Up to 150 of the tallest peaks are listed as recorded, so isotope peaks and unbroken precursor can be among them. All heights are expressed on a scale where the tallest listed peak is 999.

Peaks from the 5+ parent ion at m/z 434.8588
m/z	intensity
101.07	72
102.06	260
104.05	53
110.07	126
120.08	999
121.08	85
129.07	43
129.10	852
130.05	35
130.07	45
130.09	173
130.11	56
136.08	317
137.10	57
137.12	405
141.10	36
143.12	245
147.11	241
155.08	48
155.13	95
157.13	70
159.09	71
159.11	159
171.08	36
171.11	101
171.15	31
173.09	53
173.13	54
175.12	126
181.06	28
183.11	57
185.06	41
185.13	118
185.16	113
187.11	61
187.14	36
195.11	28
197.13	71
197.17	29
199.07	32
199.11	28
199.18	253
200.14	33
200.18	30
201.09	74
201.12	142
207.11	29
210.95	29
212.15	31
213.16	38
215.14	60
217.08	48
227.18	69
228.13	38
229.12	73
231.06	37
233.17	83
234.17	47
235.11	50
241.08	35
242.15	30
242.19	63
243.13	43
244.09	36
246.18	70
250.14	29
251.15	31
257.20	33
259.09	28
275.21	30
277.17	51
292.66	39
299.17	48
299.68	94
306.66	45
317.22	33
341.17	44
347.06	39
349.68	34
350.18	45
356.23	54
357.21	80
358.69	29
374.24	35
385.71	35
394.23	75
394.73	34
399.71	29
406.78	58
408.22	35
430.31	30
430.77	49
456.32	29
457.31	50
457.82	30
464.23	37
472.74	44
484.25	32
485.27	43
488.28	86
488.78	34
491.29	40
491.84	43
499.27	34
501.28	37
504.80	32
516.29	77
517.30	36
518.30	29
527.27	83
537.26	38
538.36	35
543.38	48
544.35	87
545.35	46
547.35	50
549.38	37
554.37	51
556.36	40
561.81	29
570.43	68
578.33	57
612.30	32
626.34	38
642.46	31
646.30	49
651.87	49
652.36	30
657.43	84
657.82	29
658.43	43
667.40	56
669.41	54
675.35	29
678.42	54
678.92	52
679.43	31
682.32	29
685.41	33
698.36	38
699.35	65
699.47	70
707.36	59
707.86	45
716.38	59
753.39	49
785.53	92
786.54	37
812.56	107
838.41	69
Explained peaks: 101.07: Imm-Q, 102.06: Imm-E, 129.10: y1-H2O, 130.09: y1-NH3, 147.11: y1, 246.18: y2, 306.66: b5-NH3++, 349.68: b6-H2O++, 350.18: b6-NH3++, 356.23: y3-H2O, 357.21: y3-NH3, 358.69: b6++, 374.24: y3, 399.71: b7-NH3++, 408.22: b7++, 457.31: y8++, 457.82: y8++ isotope, 464.23: b8-NH3++, 472.74: b8++, 484.25: b4-NH3, 501.28: b4, 537.26: b9++, 544.35: y5, 545.35: y5 isotope, 549.38: y10++, 612.30: b5-NH3, 657.43: y6, 658.43: y6 isotope, 669.41: y12-H2O++, 678.42: y12++, 678.92: y12++ isotope, 698.36: b6-H2O, 699.35: b6-NH3, 785.53: y7, 786.54: y7 isotope
Likeliest peptide: KRESQSVEEALKKLGIQVK
Conf.: firm, 99%
Modified residues: none
Chemical formula: C94H168N28O30
Theoretical neutral mass: 2169.2481 Da
Intensity explained: 28%
Source protein: GMP synthase [glutamine-hydrolyzing] (GMPS, P49915)
Residues: 277-295
Protein's organism: Homo sapiens
Measured neutral mass: 2169.258 Da

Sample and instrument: The sample comes from Homo sapiens. The sample: material: breast tumour tissue (FFPE) spiked with super-SILAC mix. The peptides come from proteins digested with trypsin. Fragmentation method: HCD.